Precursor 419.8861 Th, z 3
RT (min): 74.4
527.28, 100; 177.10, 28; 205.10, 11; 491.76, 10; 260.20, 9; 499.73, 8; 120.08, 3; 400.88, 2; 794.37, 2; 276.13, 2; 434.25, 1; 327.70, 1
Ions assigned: y2 at 260.20, y7^2+ at 434.25, y8^2+ at 491.76, y9^2+ at 527.28, y10^3+ at 400.88, b2 at 205.10, b3 at 276.13, b9^2+ at 499.73, a2 at 177.10, imm F at 120.08
Peptide matches:
1. GFADLLHEDLK 90%
Modifications: none; Calculated mass: 1256.6401 Da; Matched intensity: 98%; Cleavages seen: 5 of 10; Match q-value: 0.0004; Neutral mass: 1256.636 Da; Residues whose order the peaks leave open: L5-D9, L10-K11

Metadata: Digest: trypsin. Peptides were fragmented with CID and the spectra were recorded on LTQ Orbitrap Velos.